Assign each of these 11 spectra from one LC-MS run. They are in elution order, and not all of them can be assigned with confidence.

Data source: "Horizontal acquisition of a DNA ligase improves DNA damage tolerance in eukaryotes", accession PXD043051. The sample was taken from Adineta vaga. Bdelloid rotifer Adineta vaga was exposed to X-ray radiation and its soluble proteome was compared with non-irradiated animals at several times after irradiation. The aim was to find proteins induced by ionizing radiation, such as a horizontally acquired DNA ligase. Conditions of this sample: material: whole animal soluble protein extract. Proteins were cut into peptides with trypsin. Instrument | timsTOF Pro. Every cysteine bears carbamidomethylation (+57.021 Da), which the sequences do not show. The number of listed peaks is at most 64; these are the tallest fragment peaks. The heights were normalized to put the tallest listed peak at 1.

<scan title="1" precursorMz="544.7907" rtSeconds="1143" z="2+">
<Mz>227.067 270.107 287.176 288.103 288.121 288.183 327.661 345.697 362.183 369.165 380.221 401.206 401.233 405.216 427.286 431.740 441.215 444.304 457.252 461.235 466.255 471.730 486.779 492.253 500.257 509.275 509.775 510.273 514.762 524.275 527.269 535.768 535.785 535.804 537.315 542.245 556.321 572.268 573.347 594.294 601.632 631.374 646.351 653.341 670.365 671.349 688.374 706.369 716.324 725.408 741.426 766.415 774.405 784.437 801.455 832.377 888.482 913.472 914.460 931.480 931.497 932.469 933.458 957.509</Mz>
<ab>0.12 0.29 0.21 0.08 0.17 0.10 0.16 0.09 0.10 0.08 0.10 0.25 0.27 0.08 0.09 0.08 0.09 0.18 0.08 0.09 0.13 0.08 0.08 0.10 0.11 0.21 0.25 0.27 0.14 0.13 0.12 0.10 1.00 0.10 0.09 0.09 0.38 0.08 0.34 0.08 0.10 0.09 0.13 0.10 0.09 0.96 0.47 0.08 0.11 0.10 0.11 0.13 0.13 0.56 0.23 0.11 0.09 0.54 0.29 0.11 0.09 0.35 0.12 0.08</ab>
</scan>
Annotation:
- 444.304: y3 +LRR
- 573.347: y4 +E
- 287.176: y4²⁺
- 688.374: y5 +D
- 801.455: y6 +I
- 401.233: y6²⁺
- 509.275: y8²⁺ +SE
- 288.121: b3 +ASE
- 401.206: b4 +I
- 914.460: b8
- 556.321: y4-NH3
- 670.365: y5-H2O
- 671.349: y5-NH3
- 784.437: y6-NH3
- 913.472: y7-NH3
- 500.257: y8-H2O²⁺
- 270.107: b3-H2O
- 535.785: p-H2O²⁺
- 509.775: y8²⁺ isotope
- 510.273: y8²⁺ 2nd isotope
Suggested sequence: ASEIDELRR, fairly high, 90%
PTMs: none | Precursor mass error: +4.3 ppm | Cleavages seen: 6 of 8 | Order not fixed by the main ion series: S2-E3, L7-R8

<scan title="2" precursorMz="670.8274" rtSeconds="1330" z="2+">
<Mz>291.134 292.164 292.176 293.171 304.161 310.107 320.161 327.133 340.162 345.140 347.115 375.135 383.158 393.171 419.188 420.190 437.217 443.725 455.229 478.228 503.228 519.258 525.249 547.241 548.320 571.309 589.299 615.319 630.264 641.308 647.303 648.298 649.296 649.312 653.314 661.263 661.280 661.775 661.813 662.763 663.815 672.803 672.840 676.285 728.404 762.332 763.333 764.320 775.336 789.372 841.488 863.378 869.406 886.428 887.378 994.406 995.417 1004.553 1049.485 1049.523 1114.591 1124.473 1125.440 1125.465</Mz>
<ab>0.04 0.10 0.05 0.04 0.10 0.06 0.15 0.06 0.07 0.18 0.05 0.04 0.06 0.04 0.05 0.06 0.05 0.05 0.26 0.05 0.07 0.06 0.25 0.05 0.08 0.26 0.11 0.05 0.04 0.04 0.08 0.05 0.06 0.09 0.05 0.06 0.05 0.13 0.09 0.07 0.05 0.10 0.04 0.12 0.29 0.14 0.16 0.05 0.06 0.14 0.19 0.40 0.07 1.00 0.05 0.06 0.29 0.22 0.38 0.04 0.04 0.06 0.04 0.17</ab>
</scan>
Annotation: none
Suggested sequence: no reliable match

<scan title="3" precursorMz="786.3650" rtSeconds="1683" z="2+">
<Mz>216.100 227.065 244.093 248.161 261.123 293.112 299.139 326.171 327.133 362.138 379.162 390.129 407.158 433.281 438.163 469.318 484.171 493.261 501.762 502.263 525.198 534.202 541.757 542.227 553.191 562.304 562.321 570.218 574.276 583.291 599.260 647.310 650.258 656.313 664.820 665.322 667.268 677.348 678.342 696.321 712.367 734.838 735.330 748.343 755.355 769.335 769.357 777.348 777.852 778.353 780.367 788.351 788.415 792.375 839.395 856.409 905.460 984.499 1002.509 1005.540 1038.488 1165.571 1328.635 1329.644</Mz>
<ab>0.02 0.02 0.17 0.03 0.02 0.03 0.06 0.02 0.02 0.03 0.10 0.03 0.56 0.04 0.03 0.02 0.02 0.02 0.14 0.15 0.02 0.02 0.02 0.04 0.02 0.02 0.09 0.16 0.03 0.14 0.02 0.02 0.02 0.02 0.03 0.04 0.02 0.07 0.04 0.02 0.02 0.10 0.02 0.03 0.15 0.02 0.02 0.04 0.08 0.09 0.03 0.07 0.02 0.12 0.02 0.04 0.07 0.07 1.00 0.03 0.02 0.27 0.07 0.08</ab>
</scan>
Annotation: none
Suggested sequence: not identified

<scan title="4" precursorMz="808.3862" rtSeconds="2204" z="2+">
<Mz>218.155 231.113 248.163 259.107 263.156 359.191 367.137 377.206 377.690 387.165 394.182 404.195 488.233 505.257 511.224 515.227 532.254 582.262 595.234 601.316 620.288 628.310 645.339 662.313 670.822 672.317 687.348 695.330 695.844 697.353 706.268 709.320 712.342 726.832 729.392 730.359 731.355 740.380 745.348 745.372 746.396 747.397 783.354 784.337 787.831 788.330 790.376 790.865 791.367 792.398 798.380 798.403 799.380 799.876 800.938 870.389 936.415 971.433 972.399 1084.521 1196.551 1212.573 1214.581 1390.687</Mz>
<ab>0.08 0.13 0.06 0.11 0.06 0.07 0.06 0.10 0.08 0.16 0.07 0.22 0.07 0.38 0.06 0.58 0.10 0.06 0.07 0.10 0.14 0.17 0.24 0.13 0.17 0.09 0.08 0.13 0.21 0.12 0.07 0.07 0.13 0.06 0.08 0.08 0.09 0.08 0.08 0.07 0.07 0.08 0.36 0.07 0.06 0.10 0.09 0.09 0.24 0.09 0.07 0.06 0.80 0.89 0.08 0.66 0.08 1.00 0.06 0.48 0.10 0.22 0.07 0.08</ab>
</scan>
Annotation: none
Suggested sequence: not identified

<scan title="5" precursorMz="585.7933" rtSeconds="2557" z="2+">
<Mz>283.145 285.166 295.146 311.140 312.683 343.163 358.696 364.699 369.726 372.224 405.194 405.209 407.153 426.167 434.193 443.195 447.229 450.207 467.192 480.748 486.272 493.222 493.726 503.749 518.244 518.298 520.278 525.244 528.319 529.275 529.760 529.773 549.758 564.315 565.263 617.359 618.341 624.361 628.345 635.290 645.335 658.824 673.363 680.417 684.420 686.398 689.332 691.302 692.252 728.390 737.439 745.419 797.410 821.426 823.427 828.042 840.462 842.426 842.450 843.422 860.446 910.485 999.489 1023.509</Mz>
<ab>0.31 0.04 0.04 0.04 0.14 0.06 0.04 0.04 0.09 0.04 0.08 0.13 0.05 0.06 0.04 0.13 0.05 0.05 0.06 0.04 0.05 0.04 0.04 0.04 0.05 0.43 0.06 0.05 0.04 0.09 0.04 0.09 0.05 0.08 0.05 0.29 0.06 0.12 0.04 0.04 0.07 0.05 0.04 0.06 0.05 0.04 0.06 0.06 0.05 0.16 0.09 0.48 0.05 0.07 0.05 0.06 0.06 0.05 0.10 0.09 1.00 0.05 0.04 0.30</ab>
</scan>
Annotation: none
Suggested sequence: none found

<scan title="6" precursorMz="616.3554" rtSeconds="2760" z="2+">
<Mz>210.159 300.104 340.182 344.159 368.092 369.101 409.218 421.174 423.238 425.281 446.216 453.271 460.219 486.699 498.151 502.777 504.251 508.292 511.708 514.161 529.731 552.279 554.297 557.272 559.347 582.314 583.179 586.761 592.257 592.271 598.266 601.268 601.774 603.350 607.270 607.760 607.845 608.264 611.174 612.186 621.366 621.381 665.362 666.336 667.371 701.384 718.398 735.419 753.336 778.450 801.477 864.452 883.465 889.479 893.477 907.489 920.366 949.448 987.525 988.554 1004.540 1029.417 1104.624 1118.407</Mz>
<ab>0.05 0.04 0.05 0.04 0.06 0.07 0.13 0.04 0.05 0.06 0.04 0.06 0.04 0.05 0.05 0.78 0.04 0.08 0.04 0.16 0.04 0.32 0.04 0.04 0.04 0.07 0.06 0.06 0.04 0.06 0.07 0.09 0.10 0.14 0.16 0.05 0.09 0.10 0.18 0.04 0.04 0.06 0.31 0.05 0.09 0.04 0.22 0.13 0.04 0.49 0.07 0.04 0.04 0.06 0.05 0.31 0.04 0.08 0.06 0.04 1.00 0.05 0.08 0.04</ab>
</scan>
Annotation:
- 423.238: y3 +TFR
- 552.279: y4 +E
- 665.362: y5 +I
- 778.450: y6 +L
- 907.489: y7 +E
- 1004.540: y8 +P
- 502.777: y8²⁺
- 889.479: y7-H2O
- 987.525: y8-NH3
- 210.159: b2-H2O
- 607.845: p-NH3²⁺
- 453.271: internal PELI
- 582.314: internal PELIE
Suggested sequence: KVPELIETFR, high, 98%
PTMs: none | Precursor mass error: -0.8 ppm | Cleavages seen: 6 of 9 | Order not fixed by the main ion series: K1-V2, T8-R10

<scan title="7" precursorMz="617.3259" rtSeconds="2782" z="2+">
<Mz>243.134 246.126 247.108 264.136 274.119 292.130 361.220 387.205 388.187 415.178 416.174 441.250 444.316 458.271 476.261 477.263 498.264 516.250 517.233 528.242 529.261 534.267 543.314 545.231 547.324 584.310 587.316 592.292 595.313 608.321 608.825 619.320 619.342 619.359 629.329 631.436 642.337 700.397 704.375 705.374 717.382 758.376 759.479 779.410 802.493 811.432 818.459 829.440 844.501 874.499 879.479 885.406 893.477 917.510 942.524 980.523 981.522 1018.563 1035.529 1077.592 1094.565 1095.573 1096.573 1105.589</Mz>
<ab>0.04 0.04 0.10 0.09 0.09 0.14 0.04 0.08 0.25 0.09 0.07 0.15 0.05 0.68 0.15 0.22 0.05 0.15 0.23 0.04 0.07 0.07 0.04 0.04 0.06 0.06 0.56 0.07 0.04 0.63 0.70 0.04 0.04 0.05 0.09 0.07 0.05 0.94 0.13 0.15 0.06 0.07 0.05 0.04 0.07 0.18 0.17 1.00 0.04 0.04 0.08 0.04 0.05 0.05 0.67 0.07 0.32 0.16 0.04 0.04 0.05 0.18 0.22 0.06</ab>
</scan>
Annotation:
- 361.220: y3 +SVR
- 458.271: y4 +P
- 587.316: y5 +E
- 700.397: y6 +L
- 829.440: y7 +E
- 942.524: y8 +L
- 1105.589: y9 +Y
- 292.130: b2 +QY
- 441.250: y4-NH3
- 811.432: y7-H2O
- 274.119: b2-H2O
- 387.205: b3-H2O
- 388.187: b3-NH3
- 516.250: b4-H2O
- 517.233: b4-NH3
- 629.329: b5-H2O
- 758.376: b6-H2O
- 264.136: a2
- 608.321: p-H2O²⁺
- 243.134: internal LE
- 608.825: p-H2O²⁺ isotope
Suggested sequence: QYLELEPSVR, high, 99%
PTMs: none | Precursor mass error: -2.3 ppm | Cleavages seen: 7 of 9 | Order not fixed by the main ion series: S8-R10

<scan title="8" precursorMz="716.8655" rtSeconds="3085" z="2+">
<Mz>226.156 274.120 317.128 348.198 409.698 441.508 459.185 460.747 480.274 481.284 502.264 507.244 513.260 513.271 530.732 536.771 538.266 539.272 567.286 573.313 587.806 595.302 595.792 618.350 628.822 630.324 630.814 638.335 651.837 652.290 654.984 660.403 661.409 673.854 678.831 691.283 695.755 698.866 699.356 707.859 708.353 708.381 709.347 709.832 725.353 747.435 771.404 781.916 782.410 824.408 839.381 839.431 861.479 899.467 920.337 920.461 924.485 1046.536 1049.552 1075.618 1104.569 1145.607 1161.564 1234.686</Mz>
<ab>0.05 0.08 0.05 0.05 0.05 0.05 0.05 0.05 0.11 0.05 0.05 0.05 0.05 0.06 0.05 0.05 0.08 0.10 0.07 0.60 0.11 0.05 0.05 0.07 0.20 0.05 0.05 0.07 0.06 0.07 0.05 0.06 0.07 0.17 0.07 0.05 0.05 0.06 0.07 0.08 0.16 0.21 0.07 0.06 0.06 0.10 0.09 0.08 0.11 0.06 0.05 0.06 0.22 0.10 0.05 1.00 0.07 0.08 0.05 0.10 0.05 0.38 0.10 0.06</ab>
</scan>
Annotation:
- 660.403: y6
- 747.435: y7 +S
- 861.479: y8 +N
- 1075.618: y10 +TL
- 459.185: b4
- 708.353: p-NH3²⁺
Suggested sequence: DNQTLNSTISALR, medium, 70%

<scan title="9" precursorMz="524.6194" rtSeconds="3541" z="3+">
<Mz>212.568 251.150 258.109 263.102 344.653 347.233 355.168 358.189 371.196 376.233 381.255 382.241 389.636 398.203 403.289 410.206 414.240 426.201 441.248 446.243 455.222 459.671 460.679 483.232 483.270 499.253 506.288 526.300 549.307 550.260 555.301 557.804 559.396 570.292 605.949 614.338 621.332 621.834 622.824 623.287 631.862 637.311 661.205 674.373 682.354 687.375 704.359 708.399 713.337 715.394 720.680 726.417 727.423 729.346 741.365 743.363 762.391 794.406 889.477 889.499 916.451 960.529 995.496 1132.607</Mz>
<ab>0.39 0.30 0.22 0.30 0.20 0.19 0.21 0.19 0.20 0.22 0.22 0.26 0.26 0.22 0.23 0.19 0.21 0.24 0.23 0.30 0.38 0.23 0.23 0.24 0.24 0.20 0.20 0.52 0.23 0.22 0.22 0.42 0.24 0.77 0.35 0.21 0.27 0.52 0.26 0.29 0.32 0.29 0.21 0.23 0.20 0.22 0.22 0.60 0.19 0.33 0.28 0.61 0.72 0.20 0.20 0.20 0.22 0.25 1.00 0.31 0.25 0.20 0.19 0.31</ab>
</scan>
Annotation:
- 526.300: y4
- 726.417: y6 +SI
- 889.477: y7 +Y
- 441.248: b4
- 570.292: b5 +E
- 708.399: y6-H2O
- 557.804: y9-NH3²⁺
- 621.332: y10-H2O²⁺
- 621.834: y10-NH3²⁺
- 916.451: b8-NH3
- 704.359: b12-H2O²⁺
- 371.196: internal IQE
- 499.253: internal QIQE
Suggested sequence: AQIQEIYSILHEK, medium, 65%

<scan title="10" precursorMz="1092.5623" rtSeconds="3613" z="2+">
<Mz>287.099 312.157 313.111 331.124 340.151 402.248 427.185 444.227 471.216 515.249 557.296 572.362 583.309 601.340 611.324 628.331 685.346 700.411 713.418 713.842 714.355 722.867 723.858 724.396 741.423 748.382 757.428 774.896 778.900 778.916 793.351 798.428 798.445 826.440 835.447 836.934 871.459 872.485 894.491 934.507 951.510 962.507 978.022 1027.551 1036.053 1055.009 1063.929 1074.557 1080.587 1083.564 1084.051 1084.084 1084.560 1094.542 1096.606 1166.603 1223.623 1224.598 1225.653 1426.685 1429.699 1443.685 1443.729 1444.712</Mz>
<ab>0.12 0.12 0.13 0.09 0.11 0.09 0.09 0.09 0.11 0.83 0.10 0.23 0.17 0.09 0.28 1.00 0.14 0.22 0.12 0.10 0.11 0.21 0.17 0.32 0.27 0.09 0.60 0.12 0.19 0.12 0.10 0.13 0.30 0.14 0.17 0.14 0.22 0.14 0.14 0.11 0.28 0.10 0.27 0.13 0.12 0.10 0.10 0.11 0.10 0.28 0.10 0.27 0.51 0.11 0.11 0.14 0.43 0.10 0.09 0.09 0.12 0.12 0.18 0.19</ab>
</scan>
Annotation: none
Suggested sequence: no reliable match

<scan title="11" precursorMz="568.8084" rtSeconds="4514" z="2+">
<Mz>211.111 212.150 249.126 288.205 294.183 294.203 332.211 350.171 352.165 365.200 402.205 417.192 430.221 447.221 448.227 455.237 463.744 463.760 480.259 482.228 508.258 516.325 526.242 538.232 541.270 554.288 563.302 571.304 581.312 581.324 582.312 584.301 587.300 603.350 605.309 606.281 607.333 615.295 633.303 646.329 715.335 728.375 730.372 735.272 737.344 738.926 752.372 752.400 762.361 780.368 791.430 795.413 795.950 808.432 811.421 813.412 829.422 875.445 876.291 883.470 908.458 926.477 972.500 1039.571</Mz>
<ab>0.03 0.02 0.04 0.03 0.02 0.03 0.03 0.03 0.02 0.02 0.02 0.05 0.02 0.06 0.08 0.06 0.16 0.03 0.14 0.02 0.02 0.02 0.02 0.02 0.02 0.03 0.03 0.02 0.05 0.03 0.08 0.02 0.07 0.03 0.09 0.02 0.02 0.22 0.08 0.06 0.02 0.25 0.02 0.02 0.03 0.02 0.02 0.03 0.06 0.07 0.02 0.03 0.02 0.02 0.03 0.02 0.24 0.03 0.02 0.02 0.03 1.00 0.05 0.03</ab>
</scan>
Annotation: none
Suggested sequence: unidentified